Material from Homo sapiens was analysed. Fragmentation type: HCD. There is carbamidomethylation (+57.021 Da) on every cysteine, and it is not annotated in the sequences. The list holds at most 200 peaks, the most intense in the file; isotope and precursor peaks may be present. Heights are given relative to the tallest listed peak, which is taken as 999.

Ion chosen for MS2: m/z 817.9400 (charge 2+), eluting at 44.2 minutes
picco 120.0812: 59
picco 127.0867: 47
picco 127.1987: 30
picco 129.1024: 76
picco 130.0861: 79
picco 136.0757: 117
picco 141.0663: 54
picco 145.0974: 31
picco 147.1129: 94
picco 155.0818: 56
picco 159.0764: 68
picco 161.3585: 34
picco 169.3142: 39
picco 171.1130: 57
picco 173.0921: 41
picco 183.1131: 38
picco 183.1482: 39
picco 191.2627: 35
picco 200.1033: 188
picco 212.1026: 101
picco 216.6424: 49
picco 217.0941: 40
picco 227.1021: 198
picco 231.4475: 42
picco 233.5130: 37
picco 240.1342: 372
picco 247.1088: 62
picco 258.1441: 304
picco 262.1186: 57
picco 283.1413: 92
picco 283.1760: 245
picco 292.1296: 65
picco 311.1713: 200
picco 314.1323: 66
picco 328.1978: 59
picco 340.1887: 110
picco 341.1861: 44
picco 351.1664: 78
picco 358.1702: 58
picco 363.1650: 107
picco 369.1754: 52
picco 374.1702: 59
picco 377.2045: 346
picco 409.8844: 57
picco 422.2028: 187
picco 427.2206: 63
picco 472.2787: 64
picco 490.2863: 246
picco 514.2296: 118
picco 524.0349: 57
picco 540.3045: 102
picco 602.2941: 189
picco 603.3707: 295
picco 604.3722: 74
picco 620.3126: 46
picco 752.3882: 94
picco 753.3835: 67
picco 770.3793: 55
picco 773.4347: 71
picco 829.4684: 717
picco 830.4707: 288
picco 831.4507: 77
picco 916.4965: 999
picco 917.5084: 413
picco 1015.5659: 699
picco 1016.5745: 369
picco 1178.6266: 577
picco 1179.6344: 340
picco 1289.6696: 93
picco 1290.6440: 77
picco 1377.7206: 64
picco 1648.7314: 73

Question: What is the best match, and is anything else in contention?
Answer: VGTAQYVSPELLTEK
Assignment confidence: good

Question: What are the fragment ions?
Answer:
y(1) 147.1129
y(3) 377.2045
y(4) 490.2863
y(5) 603.3707
y(7) 829.4684
y(8) 916.4965
y(9) 1015.5659
y(10) 1178.6266
y(12) 1377.7206
b(3) 258.1441
y(1)-NH3 130.0861
y(4)-H2O 472.2787
y(11)-NH3 1289.6696
b(3)-H2O 240.1342
b(4)-H2O 311.1713
b(6)-H2O 602.2941
a(2) 129.1024
int. GT-H2O 141.0663
int. TA-CO 145.0974
int. TA-H2O 155.0818
int. GT 159.0764
int. TA 173.0921
int. AQ 200.1033
int. PE 227.1021
int. QY 292.1296
int. SPE 314.1323
int. PEL 340.1887
int. GTAQ 358.1702
int. AQY 363.1650
int. SPEL 427.2206
Y immonium 136.0757
y(5) isotope 604.3722
y(7) isotope 830.4707
y(9) isotope 1016.5745
y(10) isotope 1179.6344

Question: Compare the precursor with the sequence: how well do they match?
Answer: Calculated m/z: 817.9354; error: +5.6 ppm.